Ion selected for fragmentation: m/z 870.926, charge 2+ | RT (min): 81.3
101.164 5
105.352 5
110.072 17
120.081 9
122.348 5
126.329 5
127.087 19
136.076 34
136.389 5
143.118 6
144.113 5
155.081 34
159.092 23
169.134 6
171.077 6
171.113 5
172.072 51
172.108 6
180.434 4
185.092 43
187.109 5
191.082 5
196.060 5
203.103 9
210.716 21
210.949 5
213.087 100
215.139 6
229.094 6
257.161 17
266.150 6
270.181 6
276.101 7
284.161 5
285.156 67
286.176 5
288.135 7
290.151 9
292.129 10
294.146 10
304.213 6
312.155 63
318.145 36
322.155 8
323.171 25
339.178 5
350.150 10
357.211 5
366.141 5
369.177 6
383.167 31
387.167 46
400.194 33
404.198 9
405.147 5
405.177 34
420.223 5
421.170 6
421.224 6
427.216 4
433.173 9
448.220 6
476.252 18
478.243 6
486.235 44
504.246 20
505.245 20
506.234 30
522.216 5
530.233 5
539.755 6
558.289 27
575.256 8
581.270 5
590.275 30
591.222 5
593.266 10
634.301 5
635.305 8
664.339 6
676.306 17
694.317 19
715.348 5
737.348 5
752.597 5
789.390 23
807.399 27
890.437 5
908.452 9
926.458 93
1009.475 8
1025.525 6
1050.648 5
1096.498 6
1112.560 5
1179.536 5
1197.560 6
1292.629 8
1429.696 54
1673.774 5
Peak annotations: [(558.289, "y5"), (926.458, "y9"), (1025.525, "y10"), (1112.560, "y11"), (1429.696, "y14"), (715.348, "y14++"), (213.087, "b2"), (312.155, "b3"), (215.139, "y2-H2O"), (908.452, "y9-H2O"), (294.146, "b3-H2O"), (448.220, "b5-H2O"), (185.092, "a2"), (284.161, "a3"), (318.145, "internal PGY"), (369.177, "internal PAAE"), (405.177, "internal PGYS"), (504.246, "internal PGYSV"), (506.234, "internal PAAEH"), (593.266, "internal PAAEHS"), (110.072, "immonium H"), (136.076, "immonium Y")]
Possible sequences: {"DPVPGYSVPAAEHSTIT": "90%"}
Modified residues: none
Chemical formula: C77H117N19O27
Intensity explained: 40%
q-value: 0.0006
Protein match: Nicotinamide phosphoribosyltransferase (NAMPT, P43490)
Protein's organism: Homo sapiens
Observed mass: 1739.837 Da
Peptide ends: one end was not made by the enzyme
Order not fixed by the main ion series: D1-P2, P4-Y6, P9-E12, H13-T17

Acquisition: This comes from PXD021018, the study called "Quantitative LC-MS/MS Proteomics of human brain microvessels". Source species: Homo sapiens. Peptides were generated by digestion with trypsin. These are HCD spectra acquired on Q Exactive HF.